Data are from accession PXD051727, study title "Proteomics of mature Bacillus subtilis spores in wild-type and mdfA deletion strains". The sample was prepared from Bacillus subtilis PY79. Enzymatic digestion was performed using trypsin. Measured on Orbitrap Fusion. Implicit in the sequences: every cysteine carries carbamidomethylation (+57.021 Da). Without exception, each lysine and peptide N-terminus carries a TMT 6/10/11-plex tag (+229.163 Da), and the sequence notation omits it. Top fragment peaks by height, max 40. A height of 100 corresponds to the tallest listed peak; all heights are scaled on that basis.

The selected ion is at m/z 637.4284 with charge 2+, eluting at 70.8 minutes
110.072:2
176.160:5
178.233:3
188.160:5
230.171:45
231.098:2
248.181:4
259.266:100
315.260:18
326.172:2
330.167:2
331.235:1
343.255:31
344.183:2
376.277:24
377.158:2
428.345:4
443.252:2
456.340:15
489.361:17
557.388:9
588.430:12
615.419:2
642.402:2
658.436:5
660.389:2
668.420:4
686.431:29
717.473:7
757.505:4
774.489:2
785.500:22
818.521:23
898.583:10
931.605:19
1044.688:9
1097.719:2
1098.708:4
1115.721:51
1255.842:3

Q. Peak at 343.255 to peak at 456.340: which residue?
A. A gap of 113.085 fits leucine or isoleucine (L/I), residue mass 113.084.

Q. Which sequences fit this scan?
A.
- LITEVIK, probability 99%

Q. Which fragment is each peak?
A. y1 +K at 376.277, y2 +I at 489.361, y3 +V at 588.430, y4 +E at 717.473, y5 +T at 818.521, y6 +I at 931.605, b1 +L at 343.255, b2 +I at 456.340, b3 +T at 557.388, b4 +E at 686.431, b5 +V at 785.500, b6 +I at 898.583, b4-H2O at 668.420, a1 at 315.260, a2 at 428.345, a4 at 658.436, a5 at 757.505, int(TE) at 231.098, int(ITE-H2O) at 326.172, int(TEV) at 330.167, int(ITE) at 344.183, int(ITEV) at 443.252, whole tag at 230.171

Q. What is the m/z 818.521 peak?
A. It is y5 at m/z 818.521: the last 5 residues (TEVIK), charge 1+.

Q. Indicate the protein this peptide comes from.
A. Putative aminopeptidase YsdC (ysdC, P94521), residues 342 to 348.

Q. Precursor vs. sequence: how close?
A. Calculated m/z 637.4284 implies an error of 0.0 ppm.